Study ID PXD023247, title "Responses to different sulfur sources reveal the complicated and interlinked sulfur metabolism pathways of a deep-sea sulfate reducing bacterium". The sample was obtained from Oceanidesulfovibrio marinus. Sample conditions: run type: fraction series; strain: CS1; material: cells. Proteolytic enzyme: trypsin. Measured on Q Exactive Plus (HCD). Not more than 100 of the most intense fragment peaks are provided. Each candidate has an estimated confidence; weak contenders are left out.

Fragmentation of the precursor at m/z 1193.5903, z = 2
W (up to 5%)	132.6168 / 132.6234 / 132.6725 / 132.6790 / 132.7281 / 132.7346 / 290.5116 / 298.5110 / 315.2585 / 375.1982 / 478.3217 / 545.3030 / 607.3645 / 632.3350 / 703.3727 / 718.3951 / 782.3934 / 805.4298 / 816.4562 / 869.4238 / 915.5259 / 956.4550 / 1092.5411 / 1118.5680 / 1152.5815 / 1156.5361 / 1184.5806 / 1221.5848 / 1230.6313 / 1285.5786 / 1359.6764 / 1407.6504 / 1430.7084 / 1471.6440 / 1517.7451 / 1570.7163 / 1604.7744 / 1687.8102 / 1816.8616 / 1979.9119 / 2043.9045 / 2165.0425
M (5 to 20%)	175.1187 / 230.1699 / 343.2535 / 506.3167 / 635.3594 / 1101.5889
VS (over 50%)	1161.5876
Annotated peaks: y1 +R at 175.12 | y3 +AE at 375.20 | y5 +GL at 545.30 | y6 +S at 632.34 | y7 +A at 703.37 | y8 +L at 816.46 | y9 +V at 915.53 | y11 +GE at 1101.59 | y12 +E at 1230.63 | y13 +E at 1359.68 | y14 +A at 1430.71 | y15 +S at 1517.75 | y16 +S at 1604.77 | y19 +YEM(+15.99) at 2043.90 | b1 +(+229.16)-L at 343.25 | b2 +Y at 506.32 | b3 +E at 635.36 | b4 +M(+15.99) at 782.39 | b5 +S at 869.42 | b6 +S at 956.46 | b8 +AE at 1156.54 | b9 +E at 1285.58 | b11 +GE at 1471.64 | b12 +V at 1570.72 | y17-64 at 1687.81 | y18-64 at 1816.86 | y19-64 at 1979.91 | b4-64 at 718.40 | b5-64 at 805.43 | b8-64 at 1092.54 | b9-64 at 1221.58 | b11-64 at 1407.65 | a1 at 315.26 | a2 at 478.32 | a3 at 607.36 | prec-64^2+ at 1161.59 | prec-18^2+ at 1184.58 | cleaved tag at 230.17
Peptide: (+229.16)-LYEM(+15.99)SSAEEGEVLASGLAER [almost certain, 99%]
Mods: a TMT 6/10/11-plex tag on the N-terminus and oxidation on M4
Chemical formula: C98[13C]4H165N24[15N]O38S
Mass error: +3.7 ppm
Intensity explained: 91%
Cleavages seen: 16 of 19
From protein: Acetate kinase (ackA, A0A6P1ZHA9)
Position in protein: 17-36
Organism: Oceanidesulfovibrio marinus
Order taken from the database: G10-E11, G16-L17, A18-E19